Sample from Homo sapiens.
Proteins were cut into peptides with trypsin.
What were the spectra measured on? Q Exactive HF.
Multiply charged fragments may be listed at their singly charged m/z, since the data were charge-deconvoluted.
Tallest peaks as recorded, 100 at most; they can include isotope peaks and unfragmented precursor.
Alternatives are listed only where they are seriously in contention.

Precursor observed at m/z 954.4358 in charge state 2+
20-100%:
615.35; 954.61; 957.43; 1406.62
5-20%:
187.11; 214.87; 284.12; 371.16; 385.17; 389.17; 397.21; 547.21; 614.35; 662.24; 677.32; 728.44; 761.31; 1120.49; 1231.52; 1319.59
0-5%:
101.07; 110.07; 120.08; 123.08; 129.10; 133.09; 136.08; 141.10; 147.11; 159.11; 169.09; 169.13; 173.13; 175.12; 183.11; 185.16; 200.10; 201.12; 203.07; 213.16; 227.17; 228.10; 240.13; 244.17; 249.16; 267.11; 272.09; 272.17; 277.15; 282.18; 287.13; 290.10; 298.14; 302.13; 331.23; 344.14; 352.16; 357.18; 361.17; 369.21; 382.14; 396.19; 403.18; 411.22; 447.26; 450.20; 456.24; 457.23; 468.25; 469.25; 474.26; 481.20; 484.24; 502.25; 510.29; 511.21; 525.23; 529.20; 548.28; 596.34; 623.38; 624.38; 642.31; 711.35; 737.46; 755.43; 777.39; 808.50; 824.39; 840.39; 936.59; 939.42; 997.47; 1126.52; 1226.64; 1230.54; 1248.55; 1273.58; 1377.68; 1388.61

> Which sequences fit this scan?
#1 VSDSISAQYPVVDHEFD, 99%

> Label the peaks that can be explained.
547.21 is y4; 662.24 is y5; 761.31 is y6; 957.43 is y8; 1120.49 is y9; 1248.55 is y10; 1319.59 is y11; 1406.62 is y12; 187.11 is b2; 302.13 is b3; 389.17 is b4; 502.25 is b5; 529.20 is y4-H2O; 939.42 is y8-H2O; 1230.54 is y10-H2O; 1231.52 is y10-NH3; 1388.61 is y12-H2O; 284.12 is b3-H2O; 371.16 is b4-H2O; 484.24 is b5-H2O; 642.31 is b7-H2O; 159.11 is a2; 361.17 is a4; 474.26 is a5; 173.13 is int. SI-CO; 183.11 is int. SI-H2O; 200.10 is int. AQ; 201.12 is int. SI; 203.07 is int. SD; 267.11 is int. HE; 272.09 is int. SDS-H2O; 287.13 is int. SAQ; 290.10 is int. SDS; 352.16 is int. VDH; 382.14 is int. DHE; 403.18 is int. SDSI; 411.22 is int. PVVD; 450.20 is int. SAQY; 481.20 is int. VDHE; 548.28 is int. PVVDH; 677.32 is int. PVVDHE; 101.07 is immonium Q; 110.07 is immonium H; 120.08 is immonium F; 136.08 is immonium Y